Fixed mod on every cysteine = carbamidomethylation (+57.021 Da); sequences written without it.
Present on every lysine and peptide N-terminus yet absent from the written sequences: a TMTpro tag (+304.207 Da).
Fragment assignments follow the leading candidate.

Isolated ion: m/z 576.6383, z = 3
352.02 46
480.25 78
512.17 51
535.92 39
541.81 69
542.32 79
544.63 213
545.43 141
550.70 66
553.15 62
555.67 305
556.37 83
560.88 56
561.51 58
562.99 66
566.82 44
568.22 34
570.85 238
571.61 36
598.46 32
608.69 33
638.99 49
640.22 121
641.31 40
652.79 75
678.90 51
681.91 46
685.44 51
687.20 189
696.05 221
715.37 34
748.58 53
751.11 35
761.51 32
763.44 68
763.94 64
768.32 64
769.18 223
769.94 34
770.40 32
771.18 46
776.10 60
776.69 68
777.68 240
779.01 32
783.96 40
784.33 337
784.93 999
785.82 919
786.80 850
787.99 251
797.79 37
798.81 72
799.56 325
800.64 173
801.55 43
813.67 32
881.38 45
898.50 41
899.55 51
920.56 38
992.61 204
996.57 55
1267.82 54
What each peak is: b5^2 (480.25) | y4 (512.17) | b6^2 (544.63) | y5 (640.22) | y5 M+1 (641.31) | b3-NH3 (685.44) | b9^2 (696.05) | y6 or b10-NH3^2 (769.18) | b10^2 (777.68) | y7 (898.50)
Proposed peptides:
#1 RQLQEEQSSYR (prob. 0.99)
Precursor error: +0.4 ppm
Matched intensity: 15%
Bonds covered: 6 of 10
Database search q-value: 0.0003
Source protein: Rootletin (Crocc, Q8CJ40)
Location: 148-158
Observed mass: 1726.893 Da
Residues the ladder does not order: R1-Q4

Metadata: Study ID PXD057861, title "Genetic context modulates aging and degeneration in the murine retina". Biological source: Mus musculus. Sample conditions: material: retina; mixed conditions: nine mouse strains at 4, 12 and 18 months, both sexes, plus pooled carrier channel. The protease used was trypsin. MS/MS on Orbitrap Eclipse, fragmentation by CID. Fragment tolerance: 0.5 m/z.